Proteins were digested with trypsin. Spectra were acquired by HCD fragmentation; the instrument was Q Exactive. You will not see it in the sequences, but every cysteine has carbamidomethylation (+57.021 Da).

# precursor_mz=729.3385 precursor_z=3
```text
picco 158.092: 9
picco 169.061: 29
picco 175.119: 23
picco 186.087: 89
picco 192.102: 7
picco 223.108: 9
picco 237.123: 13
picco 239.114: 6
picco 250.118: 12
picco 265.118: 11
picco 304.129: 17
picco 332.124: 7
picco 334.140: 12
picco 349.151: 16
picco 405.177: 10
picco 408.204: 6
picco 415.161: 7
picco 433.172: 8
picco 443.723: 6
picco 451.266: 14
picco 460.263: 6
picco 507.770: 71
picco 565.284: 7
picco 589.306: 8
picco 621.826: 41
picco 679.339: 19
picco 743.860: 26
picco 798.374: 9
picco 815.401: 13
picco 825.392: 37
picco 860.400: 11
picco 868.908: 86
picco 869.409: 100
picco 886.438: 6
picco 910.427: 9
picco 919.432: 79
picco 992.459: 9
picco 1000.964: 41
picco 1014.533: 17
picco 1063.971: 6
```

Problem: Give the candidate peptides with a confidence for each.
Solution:
1) ANYTSYEN(deam)IDKAPEERER, probability 0.99

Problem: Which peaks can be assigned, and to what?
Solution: 175.12 [y1], 460.26 [y3], 589.31 [y4], 815.40 [y6], 408.20 [y6^2], 886.44 [y7], 443.72 [y7^2], 1014.53 [y8], 507.77 [y8^2], 565.28 [y9^2], 621.83 [y10^2], 679.34 [y11^2], 743.86 [y12^2], 825.39 [y13^2], 868.91 [y14^2], 919.43 [y15^2], 1000.96 [y16^2], 186.09 [b2], 349.15 [b3], 798.37 [y6-NH3], 869.41 [y7-NH3], 860.40 [y14-NH3^2], 910.43 [y15-H2O^2], 992.46 [y16-NH3^2], 169.06 [b2-NH3], 332.12 [b3-NH3], 433.17 [b4-NH3], 158.09 [a2], 237.12 [internal YT-CO], 265.12 [internal YT]

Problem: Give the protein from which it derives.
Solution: Elongation factor Tu (tuf, A3DJ00, Acetivibrio thermocellus), residues 42 to 59.